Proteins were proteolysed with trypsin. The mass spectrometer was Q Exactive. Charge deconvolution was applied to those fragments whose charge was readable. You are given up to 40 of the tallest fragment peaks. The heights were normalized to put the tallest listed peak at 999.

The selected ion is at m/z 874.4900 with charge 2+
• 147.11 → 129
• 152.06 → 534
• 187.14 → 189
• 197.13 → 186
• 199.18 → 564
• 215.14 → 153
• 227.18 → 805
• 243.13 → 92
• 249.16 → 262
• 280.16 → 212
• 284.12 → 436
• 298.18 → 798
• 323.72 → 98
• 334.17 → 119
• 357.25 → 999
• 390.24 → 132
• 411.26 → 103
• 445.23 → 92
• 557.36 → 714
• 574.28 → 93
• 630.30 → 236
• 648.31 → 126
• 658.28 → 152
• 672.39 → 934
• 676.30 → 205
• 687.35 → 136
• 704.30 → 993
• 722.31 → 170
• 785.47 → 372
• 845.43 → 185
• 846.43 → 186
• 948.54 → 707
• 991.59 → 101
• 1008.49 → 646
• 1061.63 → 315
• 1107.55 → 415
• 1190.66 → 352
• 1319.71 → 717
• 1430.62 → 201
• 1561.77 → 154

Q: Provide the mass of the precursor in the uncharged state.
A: 1746.965 Da, calculated as (m/z − 1.00728) × 2.

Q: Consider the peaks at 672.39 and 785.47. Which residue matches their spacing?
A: It works out to 113.08, which fits leucine or isoleucine (L/I) (residue mass 113.08).

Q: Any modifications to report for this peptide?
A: The answer is yes: deamidation on N10.

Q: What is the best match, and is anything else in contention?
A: {"ITTLEEIYLN(+0.98)SLPIK": "confident"}

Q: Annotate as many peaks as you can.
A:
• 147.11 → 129 y1
• 152.06 → 534 unknown
• 187.14 → 189 a2
• 197.13 → 186 b2-H2O
• 199.18 → 564 unknown
• 215.14 → 153 b2
• 227.18 → 805 unknown
• 243.13 → 92 int(LE)
• 249.16 → 262 unknown
• 280.16 → 212 unknown
• 284.12 → 436 unknown
• 298.18 → 798 b3-H2O
• 323.72 → 98 unknown
• 334.17 → 119 unknown
• 357.25 → 999 y3
• 390.24 → 132 int(IYL)
• 411.26 → 103 b4-H2O
• 445.23 → 92 int(TTLE)
• 557.36 → 714 y5
• 574.28 → 93 unknown
• 630.30 → 236 unknown
• 648.31 → 126 unknown
• 658.28 → 152 unknown
• 672.39 → 934 y6
• 676.30 → 205 unknown
• 687.35 → 136 b6
• 704.30 → 993 unknown
• 722.31 → 170 unknown
• 785.47 → 372 y7
• 845.43 → 185 unknown
• 846.43 → 186 unknown
• 948.54 → 707 y8
• 991.59 → 101 unknown
• 1008.49 → 646 unknown
• 1061.63 → 315 y9
• 1107.55 → 415 unknown
• 1190.66 → 352 y10
• 1319.71 → 717 y11
• 1430.62 → 201 unknown
• 1561.77 → 154 unknown

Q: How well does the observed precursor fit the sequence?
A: Expected m/z 874.4900; deviation 0.0 ppm.

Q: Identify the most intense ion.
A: Peak at m/z 357.25, assigned y3: the last 3 residues (PIK), charge 1+.

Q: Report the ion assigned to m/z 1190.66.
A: Peak m/z 1190.66 -> y10: the last 10 residues (EIYLNSLPIK), charge 1+.